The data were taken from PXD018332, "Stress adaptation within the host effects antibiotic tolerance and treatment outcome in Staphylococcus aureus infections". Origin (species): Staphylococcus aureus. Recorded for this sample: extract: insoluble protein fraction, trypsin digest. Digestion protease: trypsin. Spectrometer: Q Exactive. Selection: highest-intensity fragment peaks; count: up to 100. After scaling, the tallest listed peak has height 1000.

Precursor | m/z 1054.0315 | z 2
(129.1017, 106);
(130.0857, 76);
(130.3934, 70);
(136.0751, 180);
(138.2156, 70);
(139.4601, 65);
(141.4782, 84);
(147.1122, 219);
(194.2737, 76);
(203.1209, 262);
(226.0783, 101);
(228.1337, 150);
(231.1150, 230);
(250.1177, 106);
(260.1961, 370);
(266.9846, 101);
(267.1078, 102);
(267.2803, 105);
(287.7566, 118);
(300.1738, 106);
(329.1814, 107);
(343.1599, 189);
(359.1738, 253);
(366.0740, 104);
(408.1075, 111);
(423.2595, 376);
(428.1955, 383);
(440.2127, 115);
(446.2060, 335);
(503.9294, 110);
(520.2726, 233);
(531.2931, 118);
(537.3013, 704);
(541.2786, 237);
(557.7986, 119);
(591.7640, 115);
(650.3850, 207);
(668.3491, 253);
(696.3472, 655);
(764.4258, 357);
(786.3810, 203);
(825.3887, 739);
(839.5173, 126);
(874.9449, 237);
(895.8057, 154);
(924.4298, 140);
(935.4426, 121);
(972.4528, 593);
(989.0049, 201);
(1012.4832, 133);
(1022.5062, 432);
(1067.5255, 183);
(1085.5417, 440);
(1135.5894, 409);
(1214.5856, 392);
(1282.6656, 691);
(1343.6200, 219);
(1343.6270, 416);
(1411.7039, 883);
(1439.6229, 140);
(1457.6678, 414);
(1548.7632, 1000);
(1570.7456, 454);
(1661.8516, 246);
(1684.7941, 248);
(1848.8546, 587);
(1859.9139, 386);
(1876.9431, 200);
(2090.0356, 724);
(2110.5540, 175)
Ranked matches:
1) MVQSLHEFLEENINYLK (99%)
Calculated mass: 2106.0456 Da | Mass error: +1.4 ppm | Share of listed intensity explained: 75% | Backbone bonds with an ion: 15 of 16 | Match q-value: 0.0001 | Protein match: Putative pyridoxal phosphate-dependent acyltransferase (SAV0550, P60121)
Fragment matches:
y1 +K: 147.1122
y2 +L: 260.1961
y3 +Y: 423.2595
y4 +N: 537.3013
y5 +I: 650.3850
y6 +N: 764.4258
y8 +EE: 1022.5062
y9 +L: 1135.5894
y10 +F: 1282.6656
y11 +E: 1411.7039
y12 +H: 1548.7632
y13 +L: 1661.8516
y14^2+ +S: 874.9449
y15 +Q: 1876.9431
b2 +MV: 231.1150
b3 +Q: 359.1738
b4 +S: 446.2060
b6 +LH: 696.3472
b7 +E: 825.3887
b8 +F: 972.4528
b9 +L: 1085.5417
b10 +E: 1214.5856
b11 +E: 1343.6270
b12 +N: 1457.6678
b13 +I: 1570.7456
b14 +N: 1684.7941
b15^2+ +Y: 924.4298
y1-H2O: 129.1017
y1-NH3: 130.0857
y4-NH3: 520.2726
y15-NH3: 1859.9139
b4-H2O: 428.1955
b5-H2O: 541.2786
b9-H2O: 1067.5255
a2: 203.1209
a6: 668.3491
int(VQ): 228.1337
int(HE): 267.1078
int(QSL): 329.1814
imm(Y): 136.0751